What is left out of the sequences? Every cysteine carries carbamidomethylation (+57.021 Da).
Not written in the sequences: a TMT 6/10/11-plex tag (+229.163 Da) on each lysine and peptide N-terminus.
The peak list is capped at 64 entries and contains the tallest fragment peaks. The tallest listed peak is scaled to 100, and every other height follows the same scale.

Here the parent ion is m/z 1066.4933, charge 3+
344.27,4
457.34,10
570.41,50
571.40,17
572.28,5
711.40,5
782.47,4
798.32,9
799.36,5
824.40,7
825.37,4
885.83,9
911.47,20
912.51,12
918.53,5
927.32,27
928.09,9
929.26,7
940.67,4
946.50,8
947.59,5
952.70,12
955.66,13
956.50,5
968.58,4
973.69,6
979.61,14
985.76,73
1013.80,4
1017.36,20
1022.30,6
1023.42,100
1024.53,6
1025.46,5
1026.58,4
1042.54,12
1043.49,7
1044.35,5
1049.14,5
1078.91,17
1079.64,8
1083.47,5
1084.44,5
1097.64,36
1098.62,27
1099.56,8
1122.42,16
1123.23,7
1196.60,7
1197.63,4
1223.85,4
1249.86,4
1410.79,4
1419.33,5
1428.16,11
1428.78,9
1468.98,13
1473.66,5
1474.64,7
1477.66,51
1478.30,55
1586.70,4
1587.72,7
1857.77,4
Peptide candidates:
  NILPDEGEPTDEETTGDISDSM[+15.9949]DFVLL (confidence 90%)
Modifications: oxidation on M22 | Monoisotopic mass: 3196.4696 Da | Precursor error: -3.6 ppm | Matched intensity: 34% | Bond coverage: 11 of 26 | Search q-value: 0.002 | Protein: Vacuolar protein sorting-associated protein 35 (Vps35, A0A8I6AI89) | Protein positions: 159-185 | Residues the ladder does not order: N1-I2, P4-D5, P9-D11, E12-T14, T15-D17, D20-L27
Fragment matches: 457.34 b2+; 570.41 b3+; 571.40 b3+ isotope; 782.47 b5+; 885.83 b14++; 911.47 b6+; 912.51 b6+ isotope; 940.67 a7+; 955.66 b16-H2O++ or y8+; 968.58 b7+; 1022.30 b17++; 1042.54 y9+; 1043.49 y9+ isotope; 1078.91 b18++; 1079.64 b8-H2O+; 1097.64 b8+; 1098.62 b8+ isotope; 1122.42 b19++; 1410.79 b11+; 1428.78 y13+

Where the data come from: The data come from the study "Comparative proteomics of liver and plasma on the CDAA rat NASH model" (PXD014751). Taxon: Rattus norvegicus. Sample details: strain: Han Wistar (RjHan:WI); time: 12 weeks on diet; diet: CDAA and CSAA animals mixed in one TMT plex. The sample was digested using trypsin. Recorded with CID fragmentation (instrument: Orbitrap Fusion Lumos). Fragment m/z values are accurate only to about 0.5.